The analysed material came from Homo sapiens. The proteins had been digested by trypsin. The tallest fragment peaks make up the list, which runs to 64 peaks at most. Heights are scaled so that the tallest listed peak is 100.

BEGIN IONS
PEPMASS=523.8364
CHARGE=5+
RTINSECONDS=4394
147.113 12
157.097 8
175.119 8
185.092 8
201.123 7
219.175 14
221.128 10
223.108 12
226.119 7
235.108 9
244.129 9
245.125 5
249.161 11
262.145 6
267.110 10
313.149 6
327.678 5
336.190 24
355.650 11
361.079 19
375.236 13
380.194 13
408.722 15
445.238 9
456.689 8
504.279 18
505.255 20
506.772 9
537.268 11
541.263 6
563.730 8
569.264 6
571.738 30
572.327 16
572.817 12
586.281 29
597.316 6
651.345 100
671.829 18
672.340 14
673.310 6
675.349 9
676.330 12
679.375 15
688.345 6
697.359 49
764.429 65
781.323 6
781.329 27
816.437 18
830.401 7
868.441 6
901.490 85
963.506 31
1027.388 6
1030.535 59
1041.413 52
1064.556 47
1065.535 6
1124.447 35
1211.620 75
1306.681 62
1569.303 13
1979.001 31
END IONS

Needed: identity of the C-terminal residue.
Lysine (K)

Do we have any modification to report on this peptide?
Yes, record methylation on K17.

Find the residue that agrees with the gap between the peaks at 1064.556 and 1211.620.
The distance between the peaks is 147.064, which fits the residue mass of phenylalanine (F), 147.068.

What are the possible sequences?
PSQMEHAMETMMFTFHK(+14.02)FAGDK
Est. probability: 90%
Alternative assignments: nothing close

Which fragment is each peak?
147.11 → y(1)
157.10 → a(2)
185.09 → b(2)
244.13 → y(2)-H2O
313.15 → b(3)
355.65 → b(6)^2+
408.72 → y(7)^2+
456.69 → b(8)^2+
537.27 → y(5)
571.74 → b(10)^2+
671.83 → y(11)^2+
679.38 → y(6)
781.33 → b(7)
816.44 → y(7)
963.51 → y(8)
1041.41 → b(9)
1064.56 → y(9)
1124.45 → b(10)-H2O
1211.62 → y(10)

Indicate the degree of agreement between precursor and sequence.
Against the calculated m/z of 523.8368, the error is -0.8 ppm.

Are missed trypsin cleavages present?
No missed cleavages.